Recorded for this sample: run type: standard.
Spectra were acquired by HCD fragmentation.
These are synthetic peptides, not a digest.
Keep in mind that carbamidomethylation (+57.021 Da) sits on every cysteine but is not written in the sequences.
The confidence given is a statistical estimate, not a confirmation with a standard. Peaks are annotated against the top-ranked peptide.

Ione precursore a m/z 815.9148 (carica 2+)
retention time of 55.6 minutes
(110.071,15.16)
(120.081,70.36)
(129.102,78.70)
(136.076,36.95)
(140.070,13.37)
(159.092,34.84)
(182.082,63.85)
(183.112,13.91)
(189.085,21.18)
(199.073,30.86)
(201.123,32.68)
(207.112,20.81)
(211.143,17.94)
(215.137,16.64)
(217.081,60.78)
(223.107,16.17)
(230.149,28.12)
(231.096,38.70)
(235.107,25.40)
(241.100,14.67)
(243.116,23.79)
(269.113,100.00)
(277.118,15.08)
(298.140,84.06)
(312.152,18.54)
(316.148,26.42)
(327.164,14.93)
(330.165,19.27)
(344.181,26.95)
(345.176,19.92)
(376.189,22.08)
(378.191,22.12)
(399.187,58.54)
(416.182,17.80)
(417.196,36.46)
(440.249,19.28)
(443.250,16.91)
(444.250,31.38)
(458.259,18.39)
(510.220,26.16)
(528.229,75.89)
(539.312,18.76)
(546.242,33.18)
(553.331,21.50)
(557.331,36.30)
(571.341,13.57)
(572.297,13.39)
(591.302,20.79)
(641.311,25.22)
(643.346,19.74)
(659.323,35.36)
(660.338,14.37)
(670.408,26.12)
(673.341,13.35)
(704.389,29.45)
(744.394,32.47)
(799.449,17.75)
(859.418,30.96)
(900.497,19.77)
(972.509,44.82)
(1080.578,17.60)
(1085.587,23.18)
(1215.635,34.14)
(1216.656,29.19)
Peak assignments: 182.08 = y1+, 269.11 = y2+, 416.18 = y3+, 643.35 = y5+, 744.39 = y6+, 859.42 = y7+, 972.51 = y8+, 1085.59 = y9+, 217.08 = b2+, 316.15 = b3+, 417.20 = b4+, 546.24 = b5+, 659.32 = b6+, 1215.64 = b11+, 199.07 = b2-H2O+, 298.14 = b3-H2O+, 399.19 = b4-H2O+, 528.23 = b5-H2O+, 641.31 = b6-H2O+, 673.34 = b12-NH3++, 189.09 = a2+, 183.11 = int. TV-H2O, 201.12 = int. TV, 207.11 = int. FS-CO, 230.15 = int. TK, 231.10 = int. TE, 235.11 = int. FS, 327.16 = int. DTK-H2O, 330.17 = int. VTE, 344.18 = int. TEI, 345.18 = int. DTK, 443.25 = int. VTEI, 458.26 = int. LDTK, 120.08 = immonium F, 136.08 = immonium Y
Proposed peptides:
- DTVTEILDTKVFSY, 99%
Modifications: none | Chemical formula: C74H115N15O26 | Bonds covered: 11 of 13 | Precursor neutral mass: 1629.815 Da | Order not shown by the fragments: D1-T2, K10-V11